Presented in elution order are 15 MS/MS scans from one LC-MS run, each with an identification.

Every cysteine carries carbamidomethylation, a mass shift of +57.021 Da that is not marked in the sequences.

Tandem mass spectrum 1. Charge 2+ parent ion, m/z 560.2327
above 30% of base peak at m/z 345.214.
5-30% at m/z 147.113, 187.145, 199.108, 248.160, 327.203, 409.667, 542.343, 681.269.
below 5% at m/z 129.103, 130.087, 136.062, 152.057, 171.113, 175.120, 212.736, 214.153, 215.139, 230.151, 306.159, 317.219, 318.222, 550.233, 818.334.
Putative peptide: ATEHMDEMR - probable
Assigned peaks:
| m/z | ion |
|---|---|
| 175.120 | y1 |
| 306.159 | y2 |
| 409.667 | y6++ |
| 550.233 | y4 |
| 681.269 | y5 |
| 818.334 | y6 |

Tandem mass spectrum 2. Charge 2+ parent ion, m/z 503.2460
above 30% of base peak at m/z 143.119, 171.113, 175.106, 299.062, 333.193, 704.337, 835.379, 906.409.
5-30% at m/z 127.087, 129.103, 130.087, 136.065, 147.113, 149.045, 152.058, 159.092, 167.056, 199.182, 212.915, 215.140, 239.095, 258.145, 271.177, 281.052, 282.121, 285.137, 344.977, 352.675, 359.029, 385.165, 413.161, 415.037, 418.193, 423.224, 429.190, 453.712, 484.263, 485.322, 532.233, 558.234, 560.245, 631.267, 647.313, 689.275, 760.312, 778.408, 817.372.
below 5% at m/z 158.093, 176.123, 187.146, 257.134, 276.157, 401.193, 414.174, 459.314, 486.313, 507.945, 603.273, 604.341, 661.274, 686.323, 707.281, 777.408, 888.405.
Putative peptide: VAMGSHFEK - confident
Assigned peaks:
| m/z | ion |
|---|---|
| 129.103 | y1-H2O |
| 130.087 | y1-NH3 |
| 143.119 | a2 |
| 147.113 | y1 |
| 171.113 | b2 |
| 258.145 | y2-H2O |
| 276.157 | y2 |
| 282.121 | internal GSH |
| 285.137 | internal HF |
| 352.675 | y6++ |
| 413.161 | internal MGSH |
| 418.193 | y7++ |
| 423.224 | y3 |
| 429.190 | internal GSHF |
| 453.712 | y8++ |
| 647.313 | y5 |
| 686.323 | y6-H2O |
| 704.337 | y6 |
| 817.372 | y7-H2O |
| 835.379 | y7 |
| 888.405 | y8-H2O |
| 906.409 | y8 |

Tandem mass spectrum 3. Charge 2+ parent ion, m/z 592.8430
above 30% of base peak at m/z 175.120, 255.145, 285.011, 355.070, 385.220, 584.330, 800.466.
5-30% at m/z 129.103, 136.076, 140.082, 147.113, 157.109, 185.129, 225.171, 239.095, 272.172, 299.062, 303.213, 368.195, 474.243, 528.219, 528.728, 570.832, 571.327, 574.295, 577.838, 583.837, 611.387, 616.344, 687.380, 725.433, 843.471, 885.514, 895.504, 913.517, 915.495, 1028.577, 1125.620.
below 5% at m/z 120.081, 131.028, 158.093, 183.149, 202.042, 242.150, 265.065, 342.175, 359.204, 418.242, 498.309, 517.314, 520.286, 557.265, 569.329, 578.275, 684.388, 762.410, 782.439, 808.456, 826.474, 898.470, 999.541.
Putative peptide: RLDIINTSPR - confident
Assigned peaks:
| m/z | ion |
|---|---|
| 157.109 | y1-H2O |
| 158.093 | y1-NH3 |
| 175.120 | y1 |
| 255.145 | y2-NH3 |
| 272.172 | y2 |
| 342.175 | y3-NH3 |
| 359.204 | y3 |
| 368.195 | b3-NH3 |
| 385.220 | b3 |
| 498.309 | b4 |
| 557.265 | y5-NH3 |
| 574.295 | y5 |
| 583.837 | prec-H2O++ |
| 584.330 | prec-NH3++ |
| 611.387 | b5 |
| 687.380 | y6 |
| 725.433 | b6 |
| 800.466 | y7 |
| 826.474 | b7 |
| 885.514 | a8 |
| 895.504 | b8-H2O |
| 898.470 | y8-NH3 |
| 913.517 | b8 |
| 915.495 | y8 |
| 1028.577 | y9 |

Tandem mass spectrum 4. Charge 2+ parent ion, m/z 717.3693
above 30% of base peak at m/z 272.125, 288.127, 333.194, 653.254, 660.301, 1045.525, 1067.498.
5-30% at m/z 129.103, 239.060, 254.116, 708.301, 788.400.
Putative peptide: TSTVGSIKPDDWK - probable
Assigned peaks:
| m/z | ion |
|---|---|
| 129.103 | y1-H2O |
| 272.125 | b3-H2O |
| 333.194 | y2 |
| 660.301 | y5 |
| 788.400 | y6 |
| 1045.525 | y9 |

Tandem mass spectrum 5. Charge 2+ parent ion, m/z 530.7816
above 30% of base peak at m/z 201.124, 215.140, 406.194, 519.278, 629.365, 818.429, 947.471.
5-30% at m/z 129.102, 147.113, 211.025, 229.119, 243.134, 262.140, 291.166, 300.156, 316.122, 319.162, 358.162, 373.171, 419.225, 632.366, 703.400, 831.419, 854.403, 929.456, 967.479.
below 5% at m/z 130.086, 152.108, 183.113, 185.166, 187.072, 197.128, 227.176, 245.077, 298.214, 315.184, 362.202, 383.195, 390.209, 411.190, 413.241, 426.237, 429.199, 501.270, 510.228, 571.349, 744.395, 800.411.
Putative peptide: LEDALLSGDK - confident
Assigned peaks:
| m/z | ion |
|---|---|
| 129.102 | y1-H2O |
| 130.086 | y1-NH3 |
| 147.113 | y1 |
| 183.113 | internal LS-H2O |
| 187.072 | internal DA |
| 201.124 | internal LS |
| 215.140 | a2 |
| 227.176 | internal LL |
| 243.134 | b2 |
| 245.077 | internal ED |
| 262.140 | y2 |
| 298.214 | internal ALL |
| 300.156 | internal DAL |
| 319.162 | y3 |
| 358.162 | b3 |
| 373.171 | internal LSGD |
| 406.194 | y4 |
| 411.190 | b4-H2O |
| 413.241 | internal DALL |
| 429.199 | b4 |
| 501.270 | y5-H2O |
| 519.278 | y5 |
| 632.366 | y6 |
| 703.400 | y7 |
| 800.411 | y8-H2O |
| 818.429 | y8 |
| 929.456 | y9-H2O |
| 947.471 | y9 |
Further peaks fit a co-eluting peptide: DLSDPLGASGK (2+, m/z 530.27): b2 229.119, y3 291.166, y4 362.202, y5 419.225, y7 629.365, y8 744.395, y9 831.419

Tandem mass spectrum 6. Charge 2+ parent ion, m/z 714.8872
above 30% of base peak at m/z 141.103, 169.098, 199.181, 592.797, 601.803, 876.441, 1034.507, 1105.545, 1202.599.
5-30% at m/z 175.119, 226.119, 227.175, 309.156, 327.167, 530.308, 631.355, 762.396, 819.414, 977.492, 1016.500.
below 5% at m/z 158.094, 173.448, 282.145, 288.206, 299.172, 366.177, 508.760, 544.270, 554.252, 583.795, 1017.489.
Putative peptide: LIPAGTGGMTNQIR - confident
Assigned peaks:
| m/z | ion |
|---|---|
| 141.103 | internal PA-CO |
| 158.094 | y1-NH3 |
| 169.098 | internal PA |
| 175.119 | y1 |
| 199.181 | a2 |
| 226.119 | internal PAG |
| 227.175 | b2 |
| 288.206 | y2 |
| 327.167 | internal PAGT |
| 530.308 | y4 |
| 544.270 | y11-H2O++ |
| 592.797 | y12-H2O++ |
| 601.803 | y12++ |
| 631.355 | y5 |
| 762.396 | y6 |
| 819.414 | y7 |
| 876.441 | y8 |
| 977.492 | y9 |
| 1016.500 | y10-H2O |
| 1017.489 | y10-NH3 |
| 1034.507 | y10 |
| 1105.545 | y11 |
| 1202.599 | y12 |

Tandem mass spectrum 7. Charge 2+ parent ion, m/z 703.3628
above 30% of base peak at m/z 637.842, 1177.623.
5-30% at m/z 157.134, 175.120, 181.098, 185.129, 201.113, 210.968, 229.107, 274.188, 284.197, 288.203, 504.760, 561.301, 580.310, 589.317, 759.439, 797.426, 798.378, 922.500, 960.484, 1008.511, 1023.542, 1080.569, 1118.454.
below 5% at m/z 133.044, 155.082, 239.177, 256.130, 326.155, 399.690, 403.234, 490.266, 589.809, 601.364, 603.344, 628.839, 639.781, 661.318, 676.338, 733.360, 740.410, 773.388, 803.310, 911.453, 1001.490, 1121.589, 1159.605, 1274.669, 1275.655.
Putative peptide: MPPGTYGTVVEVR - confident
Assigned peaks:
| m/z | ion |
|---|---|
| 155.082 | internal PG |
| 175.120 | y1 |
| 256.130 | internal PGT |
| 274.188 | y2 |
| 326.155 | b3 |
| 403.234 | y3 |
| 580.310 | y11-H2O++ |
| 589.317 | y11++ |
| 601.364 | y5 |
| 628.839 | y12-H2O++ |
| 637.842 | y12++ |
| 759.439 | y7 |
| 922.500 | y8 |
| 1023.542 | y9 |
| 1080.569 | y10 |
| 1159.605 | y11-H2O |
| 1177.623 | y11 |
| 1274.669 | y12 |
Further peaks fit a co-eluting peptide: ALVLPIHAEGAGEK (2+, m/z 702.90): b2 185.129, b3 284.197, y7 661.318, y8 798.378, y10 1008.511

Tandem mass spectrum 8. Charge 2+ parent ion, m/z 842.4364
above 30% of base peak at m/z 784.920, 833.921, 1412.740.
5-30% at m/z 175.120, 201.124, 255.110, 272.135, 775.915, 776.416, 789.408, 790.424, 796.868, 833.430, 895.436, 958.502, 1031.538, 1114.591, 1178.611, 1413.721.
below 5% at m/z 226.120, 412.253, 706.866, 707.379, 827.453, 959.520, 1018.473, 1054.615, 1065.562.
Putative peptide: DRPHFLEGLSGVSGGR - probable
Assigned peaks:
| m/z | ion |
|---|---|
| 175.120 | y1 |
| 201.124 | internal LS |
| 255.110 | b2-NH3 |
| 272.135 | b2 |
| 706.866 | y14++ |
| 775.915 | y15-H2O++ |
| 776.416 | y15-NH3++ |
| 784.920 | y15++ |
| 789.408 | y9 |
| 833.430 | prec-H2O++ |
| 833.921 | prec-NH3++ |
| 895.436 | b7 |
| 1031.538 | y11 |
| 1065.562 | b9 |
| 1178.611 | y12 |
| 1412.740 | y14 |

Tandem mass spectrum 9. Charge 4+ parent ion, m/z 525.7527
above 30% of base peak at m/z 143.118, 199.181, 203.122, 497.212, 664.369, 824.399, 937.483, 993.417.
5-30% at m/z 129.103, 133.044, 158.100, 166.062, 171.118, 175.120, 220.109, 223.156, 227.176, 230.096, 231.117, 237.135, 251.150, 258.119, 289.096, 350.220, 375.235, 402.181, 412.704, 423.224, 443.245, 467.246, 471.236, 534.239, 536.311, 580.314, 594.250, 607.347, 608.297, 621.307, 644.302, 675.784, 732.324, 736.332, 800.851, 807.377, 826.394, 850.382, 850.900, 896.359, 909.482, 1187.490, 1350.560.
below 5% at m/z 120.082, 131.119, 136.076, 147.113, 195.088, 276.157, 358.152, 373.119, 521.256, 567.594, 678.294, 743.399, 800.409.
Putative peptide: AVMVVHLYGHPCDMDSIR - confident
Assigned peaks:
| m/z | ion |
|---|---|
| 133.044 | C(cam) immonium |
| 136.076 | Y immonium |
| 143.118 | a2 |
| 175.120 | y1 |
| 350.220 | internal VHL |
| 358.152 | internal YGH |
| 373.119 | internal PCD |
| 375.235 | y3 |
| 467.246 | internal MVVH |
| 471.236 | internal HLYG |
| 497.212 | y8++ |
| 521.256 | prec-H2O++++ |
| 534.239 | y13+++ |
| 594.250 | y10++ |
| 621.307 | y5 |
| 675.784 | y11++ |
| 732.324 | y12++ |
| 736.332 | y6 |
| 800.851 | y13++ |
| 850.382 | y14++ |
| 896.359 | y7 |
| 993.417 | y8 |
| 1187.490 | y10 |
| 1350.560 | y11 |

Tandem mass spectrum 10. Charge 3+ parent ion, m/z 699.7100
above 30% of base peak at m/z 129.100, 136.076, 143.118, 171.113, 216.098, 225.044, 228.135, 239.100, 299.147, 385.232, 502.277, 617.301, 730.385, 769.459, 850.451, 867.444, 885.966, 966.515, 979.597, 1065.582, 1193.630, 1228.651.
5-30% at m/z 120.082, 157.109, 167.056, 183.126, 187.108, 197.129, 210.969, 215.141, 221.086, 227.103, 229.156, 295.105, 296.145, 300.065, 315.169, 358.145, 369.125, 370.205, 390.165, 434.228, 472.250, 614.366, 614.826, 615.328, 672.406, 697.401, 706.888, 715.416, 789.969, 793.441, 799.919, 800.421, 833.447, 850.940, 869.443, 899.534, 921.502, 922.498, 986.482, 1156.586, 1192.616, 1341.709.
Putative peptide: GIGVATGEALYVVHLDAANAR - confident
Assigned peaks:
| m/z | ion |
|---|---|
| 136.076 | Y immonium |
| 143.118 | a2 |
| 157.109 | y1-H2O |
| 171.113 | b2 |
| 228.135 | b3 |
| 434.228 | y8++ |
| 502.277 | y5 |
| 614.826 | y11++ |
| 615.328 | y11++ isotope |
| 617.301 | y6 |
| 706.888 | y13++ |
| 730.385 | y7 |
| 799.919 | y15++ |
| 800.421 | y15++ isotope |
| 850.451 | y16++ |
| 867.444 | y8 |
| 885.966 | y17++ |
| 966.515 | y9 |
| 1065.582 | y10 |
| 1228.651 | y11 |
Further peaks fit a co-eluting peptide: TNVAGIYAIGDVAGPPMLAHK (3+, m/z 699.04): b2 216.098, b3 315.169, y7 793.441, y9 921.502, y12 1192.616

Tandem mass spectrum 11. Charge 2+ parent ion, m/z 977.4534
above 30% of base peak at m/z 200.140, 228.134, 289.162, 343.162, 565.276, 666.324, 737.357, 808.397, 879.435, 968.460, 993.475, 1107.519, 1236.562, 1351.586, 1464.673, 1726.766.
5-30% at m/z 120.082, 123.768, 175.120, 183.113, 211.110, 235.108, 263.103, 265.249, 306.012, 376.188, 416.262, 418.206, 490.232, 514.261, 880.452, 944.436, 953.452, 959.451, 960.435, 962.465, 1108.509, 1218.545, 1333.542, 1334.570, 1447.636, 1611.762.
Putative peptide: NIDFLDENNAAATFENR - confident
Assigned peaks:
| m/z | ion |
|---|---|
| 120.082 | F immonium |
| 175.120 | y1 |
| 200.140 | a2 |
| 211.110 | b2-NH3 |
| 228.134 | b2 |
| 235.108 | internal DF-CO |
| 263.103 | internal DF |
| 289.162 | y2 |
| 343.162 | b3 |
| 376.188 | internal IDF |
| 418.206 | y3 |
| 490.232 | b4 |
| 565.276 | y4 |
| 666.324 | y5 |
| 737.357 | y6 |
| 808.397 | y7 |
| 879.435 | y8 |
| 993.475 | y9 |
| 1107.519 | y10 |
| 1218.545 | y11-H2O |
| 1236.562 | y11 |
| 1334.570 | y12-NH3 |
| 1351.586 | y12 |
| 1447.636 | y13-NH3 |
| 1464.673 | y13 |
| 1726.766 | y15 |

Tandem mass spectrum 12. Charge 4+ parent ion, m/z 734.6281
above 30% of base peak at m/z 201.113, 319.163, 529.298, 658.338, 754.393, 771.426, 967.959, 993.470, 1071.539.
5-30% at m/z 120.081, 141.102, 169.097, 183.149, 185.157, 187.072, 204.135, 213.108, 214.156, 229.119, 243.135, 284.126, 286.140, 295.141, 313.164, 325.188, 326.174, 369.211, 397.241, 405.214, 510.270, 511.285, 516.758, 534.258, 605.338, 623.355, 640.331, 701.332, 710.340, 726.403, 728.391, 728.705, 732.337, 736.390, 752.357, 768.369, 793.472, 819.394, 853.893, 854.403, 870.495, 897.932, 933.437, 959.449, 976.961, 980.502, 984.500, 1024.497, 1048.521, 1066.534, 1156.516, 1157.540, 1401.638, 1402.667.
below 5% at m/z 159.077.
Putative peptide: DLGFTPPAHYTLHDATGASIVIEPIDGK - probable
Assigned peaks:
| m/z | ion |
|---|---|
| 120.081 | F immonium |
| 141.102 | internal PA-CO |
| 159.077 | internal TG |
| 169.097 | internal PA |
| 187.072 | internal DA |
| 204.135 | y2 |
| 229.119 | b2 |
| 243.135 | internal IE |
| 286.140 | b3 |
| 319.163 | y3 |
| 326.174 | internal PID |
| 511.285 | y5-H2O |
| 529.298 | y5 |
| 534.258 | b5 |
| 640.331 | y6-H2O |
| 658.338 | y6 |
| 754.393 | y7-NH3 |
| 771.426 | y7 |
| 870.495 | y8 |
| 897.932 | b17++ |
| 933.437 | b18++ |
| 967.959 | b19-H2O++ |
| 976.961 | b19++ |
| 1024.497 | b20-H2O++ |

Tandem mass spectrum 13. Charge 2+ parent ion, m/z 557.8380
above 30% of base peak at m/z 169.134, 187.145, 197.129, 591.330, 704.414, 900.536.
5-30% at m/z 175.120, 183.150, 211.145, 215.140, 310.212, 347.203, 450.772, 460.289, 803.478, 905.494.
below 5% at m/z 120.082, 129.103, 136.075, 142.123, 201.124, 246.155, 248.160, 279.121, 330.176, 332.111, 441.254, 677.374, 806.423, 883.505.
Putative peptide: TIPVLMLTAR - confident
Assigned peaks:
| m/z | ion |
|---|---|
| 175.120 | y1 |
| 183.150 | internal IP-CO |
| 187.145 | a2 |
| 197.129 | b2-H2O |
| 211.145 | internal IP |
| 215.140 | b2 |
| 246.155 | y2 |
| 310.212 | internal IPV |
| 330.176 | y3-NH3 |
| 347.203 | y3 |
| 441.254 | internal PVLM |
| 450.772 | y8++ |
| 460.289 | y4 |
| 591.330 | y5 |
| 704.414 | y6 |
| 803.478 | y7 |
| 883.505 | y8-NH3 |
| 900.536 | y8 |

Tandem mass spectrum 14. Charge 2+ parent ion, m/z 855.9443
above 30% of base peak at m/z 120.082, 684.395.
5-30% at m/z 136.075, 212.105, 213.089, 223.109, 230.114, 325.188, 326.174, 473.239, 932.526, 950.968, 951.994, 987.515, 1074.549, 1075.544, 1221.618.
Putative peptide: QTLFFSATMPPEITK - probable
Assigned peaks:
| m/z | ion |
|---|---|
| 120.082 | F immonium |
| 212.105 | b2-H2O |
| 213.089 | b2-NH3 |
| 230.114 | b2 |
| 325.188 | b3-H2O |
| 326.174 | b3-NH3 |
| 473.239 | b4-NH3 |
| 684.395 | y6 |
| 987.515 | y9 |
| 1074.549 | y10 |
| 1221.618 | b11 |

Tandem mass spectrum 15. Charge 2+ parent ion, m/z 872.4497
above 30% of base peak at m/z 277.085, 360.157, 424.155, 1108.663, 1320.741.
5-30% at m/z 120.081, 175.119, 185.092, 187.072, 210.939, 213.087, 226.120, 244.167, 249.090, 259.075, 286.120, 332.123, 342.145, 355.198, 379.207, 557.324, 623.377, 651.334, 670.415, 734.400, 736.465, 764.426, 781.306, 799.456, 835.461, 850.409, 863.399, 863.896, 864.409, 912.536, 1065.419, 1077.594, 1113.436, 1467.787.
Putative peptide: M(+15.99)EFPDPVIEIAIEPK - confident
Assigned peaks:
| m/z | ion |
|---|---|
| 120.081 | F immonium |
| 213.087 | b2-CH4SO |
| 244.167 | y2 |
| 249.090 | a2 |
| 259.075 | b2-H2O |
| 277.085 | b2 |
| 355.198 | y3-H2O |
| 360.157 | b3-CH4SO |
| 424.155 | b3 |
| 557.324 | y5 |
| 623.377 | internal PVIEIA |
| 651.334 | internal PDPVIE |
| 670.415 | y6 |
| 734.400 | y13++ |
| 799.456 | y7 |
| 912.536 | y8 |
| 1108.663 | y10 |
| 1320.741 | y12 |
| 1467.787 | y13 |

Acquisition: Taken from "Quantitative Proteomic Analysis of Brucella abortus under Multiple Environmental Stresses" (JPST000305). The analysed material came from Brucella abortus. Experimental condition: strain: 104-M; material: cells. Digestion of the proteins employed trypsin. Spectrometer: Q Exactive.